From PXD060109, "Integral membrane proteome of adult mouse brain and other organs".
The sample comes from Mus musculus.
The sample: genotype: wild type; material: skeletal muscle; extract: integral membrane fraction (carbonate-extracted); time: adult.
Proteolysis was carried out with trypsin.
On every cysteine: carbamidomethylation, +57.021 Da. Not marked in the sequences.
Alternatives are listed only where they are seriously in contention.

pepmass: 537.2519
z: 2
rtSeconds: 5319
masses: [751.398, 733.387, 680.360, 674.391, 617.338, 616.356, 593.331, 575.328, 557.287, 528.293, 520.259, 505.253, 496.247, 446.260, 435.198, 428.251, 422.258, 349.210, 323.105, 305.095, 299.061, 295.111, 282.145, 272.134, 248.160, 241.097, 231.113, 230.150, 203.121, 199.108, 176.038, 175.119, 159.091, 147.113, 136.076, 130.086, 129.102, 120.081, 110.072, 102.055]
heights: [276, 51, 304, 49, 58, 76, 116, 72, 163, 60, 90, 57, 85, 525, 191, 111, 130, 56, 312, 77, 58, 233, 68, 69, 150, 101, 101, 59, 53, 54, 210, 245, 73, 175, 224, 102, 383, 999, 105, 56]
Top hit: [+27.9949]-M[+15.9949]FASFPTTK - 90%
Modified residues: formylation on the N-terminus and oxidation on M1; Calculated mass: 1072.4899 Da; Mass error: -0.6 ppm; Bonds covered: 8 of 8; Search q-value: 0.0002; Observed mass: 1072.489 Da; Stretches of unproven order: none
Fragment annotation: 120.081 F immonium | 129.102 y1-H2O | 130.086 y1-NH3 | 147.113 y1 | 176.038 b1 | 199.108 internal PT | 230.150 y2-H2O | 248.160 y2 | 295.111 a2 | 305.095 b2-H2O | 323.105 b2 | 349.210 y3 | 428.251 y4-H2O | 446.260 y4 | 505.253 p-CH4SO++ | 593.331 y5 | 680.360 y6 | 733.387 y7-H2O | 751.398 y7